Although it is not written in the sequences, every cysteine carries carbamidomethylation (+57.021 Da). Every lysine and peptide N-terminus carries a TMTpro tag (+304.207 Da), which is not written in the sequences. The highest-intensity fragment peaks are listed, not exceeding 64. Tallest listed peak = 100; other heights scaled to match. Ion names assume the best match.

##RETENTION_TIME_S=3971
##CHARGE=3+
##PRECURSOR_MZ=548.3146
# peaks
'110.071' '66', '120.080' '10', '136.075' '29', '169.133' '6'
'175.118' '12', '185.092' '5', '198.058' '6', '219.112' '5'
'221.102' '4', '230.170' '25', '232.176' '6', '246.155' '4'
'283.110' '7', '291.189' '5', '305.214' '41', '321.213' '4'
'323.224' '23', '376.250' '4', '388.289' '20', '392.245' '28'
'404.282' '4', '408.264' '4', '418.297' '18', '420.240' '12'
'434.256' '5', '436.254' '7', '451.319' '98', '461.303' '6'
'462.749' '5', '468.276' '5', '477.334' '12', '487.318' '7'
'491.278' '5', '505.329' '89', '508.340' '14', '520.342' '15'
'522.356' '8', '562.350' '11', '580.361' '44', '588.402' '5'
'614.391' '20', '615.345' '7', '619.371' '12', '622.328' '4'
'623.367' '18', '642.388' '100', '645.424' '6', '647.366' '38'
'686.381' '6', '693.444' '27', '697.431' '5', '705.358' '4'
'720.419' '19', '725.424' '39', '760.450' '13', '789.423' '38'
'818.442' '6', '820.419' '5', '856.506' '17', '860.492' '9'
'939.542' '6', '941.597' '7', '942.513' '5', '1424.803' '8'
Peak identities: 451.319 -> y1, 508.340 -> y2, 623.367 -> y3, 720.419 -> y4, 420.240 -> b1, 647.366 -> b3, 760.450 -> b4, 392.245 -> a1, 619.371 -> a3, 136.075 -> immonium Y, 305.214 -> intact tag
Rank 1: DQVIYPDGK (very strong, 99%)
Mods: only the fixed ones; Elemental formula: C62[13C]14H121N13[15N]4O22; Calculated mass: 1641.9223 Da; Intensity explained: 29%; Bonds covered: 7 of 8; Source protein: ATP-binding cassette sub-family D member 3 (Abcd3, P55096); Location: 521-529

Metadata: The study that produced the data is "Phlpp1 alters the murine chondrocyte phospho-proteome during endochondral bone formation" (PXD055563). Organism(s): Mus musculus. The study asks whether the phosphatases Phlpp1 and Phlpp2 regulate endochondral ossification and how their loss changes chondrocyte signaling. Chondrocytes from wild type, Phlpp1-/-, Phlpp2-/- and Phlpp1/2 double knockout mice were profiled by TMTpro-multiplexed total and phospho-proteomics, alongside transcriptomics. Sample details: material: chondrocytes; extract: total protein (unenriched); fraction: 11. The protease here was trypsin. Spectra were acquired on Orbitrap Fusion Lumos.